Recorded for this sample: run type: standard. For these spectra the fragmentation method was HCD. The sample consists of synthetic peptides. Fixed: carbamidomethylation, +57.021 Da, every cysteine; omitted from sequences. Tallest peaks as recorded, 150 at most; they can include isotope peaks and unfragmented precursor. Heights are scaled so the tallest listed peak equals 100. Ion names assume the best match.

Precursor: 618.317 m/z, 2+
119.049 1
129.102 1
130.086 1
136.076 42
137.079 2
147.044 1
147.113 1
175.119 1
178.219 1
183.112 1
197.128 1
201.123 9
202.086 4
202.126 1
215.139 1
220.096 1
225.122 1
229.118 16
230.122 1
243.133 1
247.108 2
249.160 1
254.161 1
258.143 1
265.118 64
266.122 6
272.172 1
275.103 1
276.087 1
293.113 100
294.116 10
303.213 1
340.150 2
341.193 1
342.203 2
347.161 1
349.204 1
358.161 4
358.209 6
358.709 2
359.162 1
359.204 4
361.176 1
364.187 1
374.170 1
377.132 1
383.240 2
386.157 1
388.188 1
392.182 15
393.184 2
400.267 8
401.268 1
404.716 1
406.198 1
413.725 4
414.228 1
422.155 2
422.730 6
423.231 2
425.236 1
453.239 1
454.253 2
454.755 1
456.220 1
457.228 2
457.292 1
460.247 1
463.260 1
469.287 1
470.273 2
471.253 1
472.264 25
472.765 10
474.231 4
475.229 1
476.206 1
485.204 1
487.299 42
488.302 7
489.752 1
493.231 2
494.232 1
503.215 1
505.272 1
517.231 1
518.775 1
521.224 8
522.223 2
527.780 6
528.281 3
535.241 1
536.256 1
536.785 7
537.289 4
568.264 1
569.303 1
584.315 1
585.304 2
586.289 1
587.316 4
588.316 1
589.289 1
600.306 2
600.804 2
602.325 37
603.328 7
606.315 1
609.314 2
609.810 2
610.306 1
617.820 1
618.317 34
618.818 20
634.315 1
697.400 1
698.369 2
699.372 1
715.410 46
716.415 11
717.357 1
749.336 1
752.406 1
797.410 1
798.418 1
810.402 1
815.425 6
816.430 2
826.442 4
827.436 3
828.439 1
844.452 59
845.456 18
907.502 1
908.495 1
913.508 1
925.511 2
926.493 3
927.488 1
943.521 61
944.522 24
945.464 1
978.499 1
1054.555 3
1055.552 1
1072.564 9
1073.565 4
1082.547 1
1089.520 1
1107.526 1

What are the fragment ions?
147.113 = y1, 303.213 = y2, 400.267 = y3, 487.299 = y4, 602.325 = y5, 715.410 = y6, 358.209 = y6++, 844.452 = y7, 422.730 = y7++, 943.521 = y8, 472.264 = y8++, 1072.564 = y9, 536.785 = y9++, 293.113 = b2, 392.182 = b3, 521.224 = b4, 634.315 = b5, 749.336 = b6, 1089.520 = b9, 129.102 = y1-H2O, 130.086 = y1-NH3, 383.240 = y3-NH3, 469.287 = y4-H2O, 470.273 = y4-NH3, 584.315 = y5-H2O, 585.304 = y5-NH3, 697.400 = y6-H2O, 349.204 = y6-H2O++, 826.442 = y7-H2O, 413.725 = y7-H2O++, 925.511 = y8-H2O, 926.493 = y8-NH3, 463.260 = y8-H2O++, 1054.555 = y9-H2O, 527.780 = y9-H2O++, 275.103 = b2-H2O, 374.170 = b3-H2O, 503.215 = b4-H2O, 536.256 = b9-H2O++, 265.118 = a2, 364.187 = a3, 493.231 = a4, 606.315 = a5, 609.314 = precursor-H2O++, 618.317 = precursor++, 201.123 = int EV-CO, 215.139 = int EL-CO, 225.122 = int EL-H2O, 229.118 = int EV, 243.133 = int EL, 254.161 = int PR, 340.150 = int EVE-H2O, 341.193 = int SPR, 342.203 = int VEL, 358.161 = int EVE, 456.220 = int DSPR, 457.228 = int VELD, 136.076 = immonium Y, 137.079 = immonium Y isotope, 202.126 = int EV-CO isotope, 230.122 = int EV isotope, 266.122 = a2 isotope, 294.116 = b2 isotope, 358.709 = y6++ isotope, 359.162 = int EVE isotope, 393.184 = b3 isotope, 401.268 = y3 isotope, 414.228 = y7-H2O++ isotope, 423.231 = y7++ isotope, 472.765 = y8++ isotope, 488.302 = y4 isotope, 494.232 = a4 isotope, 522.223 = b4 isotope, 528.281 = y9-H2O++ isotope, 537.289 = y9++ isotope, 603.328 = y5 isotope, 609.810 = precursor-H2O++ isotope, 618.818 = precursor++ isotope, 716.415 = y6 isotope, 845.456 = y7 isotope, 927.488 = y8-NH3 isotope, 944.522 = y8 isotope, 1055.552 = y9-H2O isotope, 1073.565 = y9 isotope

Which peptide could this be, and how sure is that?
1) YEVELDSPRK	almost certain, 99%

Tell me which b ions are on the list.
b2, b3, b4, b5, b6 and b9.

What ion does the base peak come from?
The identity of the m/z 293.113 peak is b2: the first 2 residues (YE), charge 1+.